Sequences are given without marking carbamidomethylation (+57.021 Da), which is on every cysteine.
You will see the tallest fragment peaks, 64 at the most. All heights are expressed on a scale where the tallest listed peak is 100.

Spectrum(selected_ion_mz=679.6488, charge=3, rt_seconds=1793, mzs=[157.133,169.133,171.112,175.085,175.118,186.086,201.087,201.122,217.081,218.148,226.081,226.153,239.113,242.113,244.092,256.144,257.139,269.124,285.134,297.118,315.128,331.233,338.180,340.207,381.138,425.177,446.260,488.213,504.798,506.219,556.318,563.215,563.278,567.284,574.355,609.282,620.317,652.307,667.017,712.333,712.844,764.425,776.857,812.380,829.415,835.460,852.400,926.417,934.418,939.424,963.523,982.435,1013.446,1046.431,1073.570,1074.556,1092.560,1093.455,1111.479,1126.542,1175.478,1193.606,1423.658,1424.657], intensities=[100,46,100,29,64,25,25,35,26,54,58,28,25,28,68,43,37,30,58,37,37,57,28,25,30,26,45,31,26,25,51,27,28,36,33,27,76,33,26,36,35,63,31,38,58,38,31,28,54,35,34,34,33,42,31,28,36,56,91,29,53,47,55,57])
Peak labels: 171.112 b2+, 764.425 y6+, 1424.657 y12+ isotope, 331.233 y3+, 1423.658 y12+, 218.148 y2+, 1193.606 y10+, 446.260 y4+, 812.380 y14++, 835.460 y7+, 297.118 internal ENA-H2O, 315.128 internal ENA, 1092.560 y9+, 712.333 y12++, 201.122 y2-NH3+, 963.523 y8+, 574.355 y5+, 776.857 y13++, 1074.556 y9-H2O+
Plausible peptides: {"AVENAEDDTEQAW(kyn)KDLAK": "90%"}
Modified residues: oxidation to kynurenine on W13 | Chemical formula: C85H133N23O35 | Mass error: -4.4 ppm | Share of listed intensity explained: 32% | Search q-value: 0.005 | Protein's organism: Flavobacterium johnsoniae

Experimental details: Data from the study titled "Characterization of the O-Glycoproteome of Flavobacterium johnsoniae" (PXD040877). In terms of species, the sample is from Flavobacterium johnsoniae UW101. Cells fractionated into membrane, soluble and culture fluid; SDS-PAGE, 12 gel bands excised, in-gel trypsin digestion; label-free LC-MS/MS on Orbitrap Fusion Lumos. Conditions of this sample: strain: UW101; material: soluble fraction; extract: SDS-PAGE gel bands, trypsin digest. For digestion, trypsin was used. Mass spectrometer used: Orbitrap Fusion Lumos.